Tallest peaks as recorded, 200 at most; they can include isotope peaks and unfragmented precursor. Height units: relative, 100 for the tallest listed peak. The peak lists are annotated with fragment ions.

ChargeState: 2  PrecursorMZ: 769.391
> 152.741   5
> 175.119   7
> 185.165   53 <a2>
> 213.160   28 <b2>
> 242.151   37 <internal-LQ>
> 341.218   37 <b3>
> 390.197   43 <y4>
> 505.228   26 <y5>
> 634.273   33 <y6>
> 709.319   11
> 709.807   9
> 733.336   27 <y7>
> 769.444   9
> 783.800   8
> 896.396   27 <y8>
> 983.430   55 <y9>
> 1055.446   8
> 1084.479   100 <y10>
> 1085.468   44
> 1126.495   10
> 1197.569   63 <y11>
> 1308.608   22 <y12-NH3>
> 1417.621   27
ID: VLQLTSYVEDGGEK
Reliability: 99%
Modified residues: none
Theoretical neutral mass: 1536.7672 Da
Matched intensity: 80%
Cleavages seen: 9 of 13
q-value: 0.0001
Neutral mass: 1536.767 Da
Order not fixed by the main ion series: V1-L2, G11-K14

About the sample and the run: Species listed for the study: Spodoptera frugiperda and Trichoplusia ni. Peptides were generated by digestion with trypsin. Fragment m/z values are singly charged equivalents where a charge could be assigned, and as recorded otherwise.